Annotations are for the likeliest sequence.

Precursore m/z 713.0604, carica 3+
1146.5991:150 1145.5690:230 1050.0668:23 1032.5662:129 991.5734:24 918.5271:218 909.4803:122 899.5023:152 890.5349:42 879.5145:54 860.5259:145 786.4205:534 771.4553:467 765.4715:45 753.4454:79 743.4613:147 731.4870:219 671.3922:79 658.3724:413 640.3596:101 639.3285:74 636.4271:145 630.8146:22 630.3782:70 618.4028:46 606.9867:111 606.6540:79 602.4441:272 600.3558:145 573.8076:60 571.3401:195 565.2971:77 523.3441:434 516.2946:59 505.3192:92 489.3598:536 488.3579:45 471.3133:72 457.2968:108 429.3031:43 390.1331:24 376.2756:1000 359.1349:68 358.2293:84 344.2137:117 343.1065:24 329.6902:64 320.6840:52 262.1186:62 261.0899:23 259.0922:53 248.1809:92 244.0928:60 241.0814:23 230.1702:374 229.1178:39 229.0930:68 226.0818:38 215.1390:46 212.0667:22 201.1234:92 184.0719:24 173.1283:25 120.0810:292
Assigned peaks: 376.2756 (y1 +K[TMT6plex]), 489.3598 (y2 +I), 602.4441 (y3 +L), 731.4870 (y4 +E), 860.5259 (y5 +E), 991.5734 (y6 +M), 344.2137 (b1 +[TMT6plex]-N), 457.2968 (b2 +L), 571.3401 (b3 +N), 658.3724 (b4 +S), 771.4553 (b5 +L), 918.5271 (b6 +F), 1032.5662 (b7 +N), 640.3596 (b4-H2O), 753.4454 (b5-H2O), 429.3031 (a2), 630.3782 (a4), 743.4613 (a5), 890.5349 (a6), 173.1283 (int(SL-CO)), 201.1234 (int(SL)), 229.0930 (int(NN)), 241.0814 (int(EE-H2O)), 259.0922 (int(EE)), 261.0899 (int(ME)), 262.1186 (int(FN)), 390.1331 (int(MEE)), 120.0810 (immonium F), 230.1702 (intact tag)
Possible sequences:
- [TMT6plex]-NLNSLFNNMEELIK[TMT6plex] (prob. 99%)
Modified residues: a TMT 6/10/11-plex tag on the N-terminus and a TMT 6/10/11-plex tag on K14
Precursor mass error: -2.9 ppm
Backbone bonds with an ion: 13 of 13
Protein match: Kinesin-like protein KIF11 (KIF11, P52732)

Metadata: Biological source: Homo sapiens. The sample: material: lung tissue; clinical group: never-smoker lung adenocarcinoma without EGFR or ALK alteration; extract: tryptic peptides, high-pH reversed-phase fraction, global proteome; fraction: 15. For digestion, trypsin was used. The measurements used Q Exactive as the mass spectrometer and HCD for fragmentation.